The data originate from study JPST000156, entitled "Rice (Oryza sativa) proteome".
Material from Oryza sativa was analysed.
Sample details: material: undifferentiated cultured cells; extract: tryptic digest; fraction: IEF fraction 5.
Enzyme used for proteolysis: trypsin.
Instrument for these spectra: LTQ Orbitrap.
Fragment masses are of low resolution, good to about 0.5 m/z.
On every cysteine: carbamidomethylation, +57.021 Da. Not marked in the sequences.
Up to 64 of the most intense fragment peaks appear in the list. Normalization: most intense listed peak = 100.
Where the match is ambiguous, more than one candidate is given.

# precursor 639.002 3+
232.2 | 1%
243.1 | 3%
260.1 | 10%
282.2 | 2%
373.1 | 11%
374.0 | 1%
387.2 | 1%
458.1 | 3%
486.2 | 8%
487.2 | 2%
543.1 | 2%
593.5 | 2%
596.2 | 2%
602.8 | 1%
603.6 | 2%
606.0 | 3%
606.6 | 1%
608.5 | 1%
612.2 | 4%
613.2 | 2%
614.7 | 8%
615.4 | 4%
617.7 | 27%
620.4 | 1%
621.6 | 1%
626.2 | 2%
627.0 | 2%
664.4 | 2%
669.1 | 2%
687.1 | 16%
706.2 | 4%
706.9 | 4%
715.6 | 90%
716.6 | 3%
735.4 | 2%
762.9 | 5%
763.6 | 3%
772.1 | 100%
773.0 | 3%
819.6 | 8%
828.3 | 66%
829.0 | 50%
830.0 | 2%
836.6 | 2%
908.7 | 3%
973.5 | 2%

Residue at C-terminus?
That is arginine (R).

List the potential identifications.
VCIIGSGPSAHTAAIYAAR
Posterior probability: 99%
Alternative assignments: none in contention

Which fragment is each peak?
m/z 260.1: b2
m/z 373.1: b3
m/z 374.0: b3 isotope
m/z 486.2: b4
m/z 543.1: b5
m/z 612.2: b6-H2O
m/z 613.2: b6-H2O isotope
m/z 614.7: y12++
m/z 617.7: b13-H2O++ or b13-NH3++
m/z 664.4: y6
m/z 687.1: y14++ or b7
m/z 706.2: y15-H2O++
m/z 715.6: y15++
m/z 762.9: y16-H2O++
m/z 772.1: y16++
m/z 828.3: y17++
m/z 908.7: y18++

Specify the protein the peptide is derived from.
Thioredoxin reductase NTRB (NTRB, Q6ZFU6), residues 13 to 31.

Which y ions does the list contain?
y6, y12, y15, y16, y17 and y18.